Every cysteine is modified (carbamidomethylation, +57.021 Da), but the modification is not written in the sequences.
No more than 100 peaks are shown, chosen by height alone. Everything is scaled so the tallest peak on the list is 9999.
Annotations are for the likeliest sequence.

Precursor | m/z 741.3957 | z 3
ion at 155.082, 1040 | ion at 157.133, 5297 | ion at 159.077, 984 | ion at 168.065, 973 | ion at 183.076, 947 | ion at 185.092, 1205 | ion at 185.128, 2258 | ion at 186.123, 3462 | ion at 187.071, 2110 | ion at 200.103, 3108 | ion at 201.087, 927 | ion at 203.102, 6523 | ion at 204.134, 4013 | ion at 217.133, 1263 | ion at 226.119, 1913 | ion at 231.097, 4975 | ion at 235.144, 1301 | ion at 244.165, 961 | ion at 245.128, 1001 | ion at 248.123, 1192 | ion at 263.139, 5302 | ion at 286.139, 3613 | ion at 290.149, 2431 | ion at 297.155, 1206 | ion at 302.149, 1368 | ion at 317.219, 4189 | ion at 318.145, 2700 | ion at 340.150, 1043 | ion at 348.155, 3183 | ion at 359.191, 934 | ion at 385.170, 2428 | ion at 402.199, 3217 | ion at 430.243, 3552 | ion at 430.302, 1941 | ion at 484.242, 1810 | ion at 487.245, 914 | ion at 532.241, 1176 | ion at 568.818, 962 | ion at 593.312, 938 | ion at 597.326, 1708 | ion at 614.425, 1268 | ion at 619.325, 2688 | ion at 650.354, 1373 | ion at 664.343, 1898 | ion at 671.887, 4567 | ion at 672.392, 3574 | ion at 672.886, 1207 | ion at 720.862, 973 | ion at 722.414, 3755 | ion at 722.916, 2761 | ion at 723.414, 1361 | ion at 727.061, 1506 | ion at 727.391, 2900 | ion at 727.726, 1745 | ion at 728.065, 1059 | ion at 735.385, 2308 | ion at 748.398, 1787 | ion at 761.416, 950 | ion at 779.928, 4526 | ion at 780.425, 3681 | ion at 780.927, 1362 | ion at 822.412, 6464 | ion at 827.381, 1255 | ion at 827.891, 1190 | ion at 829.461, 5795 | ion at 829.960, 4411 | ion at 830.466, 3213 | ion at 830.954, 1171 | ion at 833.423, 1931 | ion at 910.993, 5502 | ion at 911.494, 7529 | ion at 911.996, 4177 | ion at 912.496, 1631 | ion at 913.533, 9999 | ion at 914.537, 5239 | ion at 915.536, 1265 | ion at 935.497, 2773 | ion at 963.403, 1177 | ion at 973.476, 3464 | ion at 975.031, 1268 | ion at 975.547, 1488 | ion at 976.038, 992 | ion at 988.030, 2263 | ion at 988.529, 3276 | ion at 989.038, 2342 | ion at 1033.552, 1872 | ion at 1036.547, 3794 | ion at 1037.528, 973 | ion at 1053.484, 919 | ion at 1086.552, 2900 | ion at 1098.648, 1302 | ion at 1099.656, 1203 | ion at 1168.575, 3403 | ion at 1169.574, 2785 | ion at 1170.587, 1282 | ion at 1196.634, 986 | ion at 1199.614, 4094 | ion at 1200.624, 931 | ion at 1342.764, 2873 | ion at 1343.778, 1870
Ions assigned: y2 +GK = 204.134, y3 +L = 317.219, y4 +I = 430.302, y6 +AL = 614.425, y9 +PSD = 913.533, y11 +GK = 1098.648, y13 +PF = 1342.764, y13++ = 671.887, y14++ +T = 722.414, y15++ +D = 779.928, y16++ +V = 829.461, y17++ +Y = 910.993, y18++ +K = 975.031, b3 +(+43.01)-TEK = 402.199, y2-H2O = 186.123, b3-NH3 = 385.170, p-H2O+++ = 735.385, int(PFG) = 302.149, int(PFGK) = 430.243, int(PSDAL) = 484.242, int(PSDALI) = 597.326, y13++ isotope = 672.392, y14++ isotope = 722.916, y14++ 2nd isotope = 723.414, y15++ isotope = 780.425, y15++ 2nd isotope = 780.927, y16++ isotope = 829.960, y16++ 2nd isotope = 830.466, y17++ isotope = 911.494, y17++ 2nd isotope = 911.996, y17++ 3rd isotope = 912.496, y9 isotope = 914.537, y9 2nd isotope = 915.536, y11 isotope = 1099.656, y13 isotope = 1343.778
Best candidate: (+43.01)-TEKYVDTPFGKPSDALILGK - fair or TEK(+43.01)YVDTPFGKPSDALILGK - speculative
The fragments leave the site open.

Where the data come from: The biological source of the sample is Homo sapiens. Conditions of this sample: strain: LoVo. Enzymatic digestion was performed using trypsin. Acquired with HCD fragmentation.